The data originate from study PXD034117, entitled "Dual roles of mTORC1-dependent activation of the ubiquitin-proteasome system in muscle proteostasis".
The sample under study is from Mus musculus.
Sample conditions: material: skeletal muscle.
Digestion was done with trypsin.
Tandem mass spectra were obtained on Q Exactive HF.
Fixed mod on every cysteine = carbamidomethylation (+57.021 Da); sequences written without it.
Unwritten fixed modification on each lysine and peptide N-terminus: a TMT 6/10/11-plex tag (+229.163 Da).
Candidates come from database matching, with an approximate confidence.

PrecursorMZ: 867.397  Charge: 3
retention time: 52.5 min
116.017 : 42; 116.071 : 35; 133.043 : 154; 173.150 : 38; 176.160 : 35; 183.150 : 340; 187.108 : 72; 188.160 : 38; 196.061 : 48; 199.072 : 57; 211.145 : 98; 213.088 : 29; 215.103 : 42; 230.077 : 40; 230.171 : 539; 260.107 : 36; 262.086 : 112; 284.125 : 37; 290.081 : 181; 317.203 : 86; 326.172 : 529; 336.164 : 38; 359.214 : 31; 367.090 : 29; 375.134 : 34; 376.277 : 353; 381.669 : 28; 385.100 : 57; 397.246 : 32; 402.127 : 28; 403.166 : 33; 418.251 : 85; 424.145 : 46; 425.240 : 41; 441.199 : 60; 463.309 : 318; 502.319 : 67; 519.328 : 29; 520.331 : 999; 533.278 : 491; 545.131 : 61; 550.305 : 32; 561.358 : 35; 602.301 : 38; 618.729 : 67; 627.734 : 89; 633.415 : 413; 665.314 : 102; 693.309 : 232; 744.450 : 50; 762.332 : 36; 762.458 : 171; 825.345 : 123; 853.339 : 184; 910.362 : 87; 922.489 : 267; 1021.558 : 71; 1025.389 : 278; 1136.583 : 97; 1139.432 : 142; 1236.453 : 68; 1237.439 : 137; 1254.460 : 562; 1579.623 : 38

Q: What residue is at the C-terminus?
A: It is lysine (K).

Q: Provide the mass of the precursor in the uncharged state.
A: By the relation M = (m/z − 1.00728) × 3, M is 2599.169 Da.

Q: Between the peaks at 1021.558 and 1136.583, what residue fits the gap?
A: Here the gap is 115.025, a match for aspartate (D) with its residue mass of 115.027.

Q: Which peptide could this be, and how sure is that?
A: {"STDCCGDNDPIDVCEIGSK": "confident, 99%"}

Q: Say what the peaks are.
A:
376.277 → y1
463.309 → y2
520.331 → y3
633.415 → y4
762.458 → y5
922.489 → y6
1021.558 → y7
1136.583 → y8
317.203 → b1
418.251 → b2
533.278 → b3
693.309 → b4
853.339 → b5
910.362 → b6
1025.389 → b7
1139.432 → b8
1254.460 → b9
1579.623 → b12
502.319 → y3-H2O
744.450 → y5-H2O
1236.453 → b9-H2O
1237.439 → b9-NH3
665.314 → a4
825.345 → a5
183.150 → int PI-CO
187.108 → int DV-CO
211.145 → int PI
213.088 → int DP
215.103 → int DV
230.077 → int DN
260.107 → int VC
262.086 → int CE-CO
290.081 → int CE
326.172 → int DPI
375.134 → int DVC
402.127 → int GDND
403.166 → int CEI
425.240 → int PIDV
441.199 → int DPID
133.043 → C(cam) immonium
230.171 → whole tag

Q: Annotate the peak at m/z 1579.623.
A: m/z 1579.623 is labelled b12, which refers to the first 12 residues (STDCCGDNDPID), charge 1+.

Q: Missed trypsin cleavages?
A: None were missed.

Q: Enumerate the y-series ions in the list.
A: y1, y2, y3, y4, y5, y6, y7 and y8.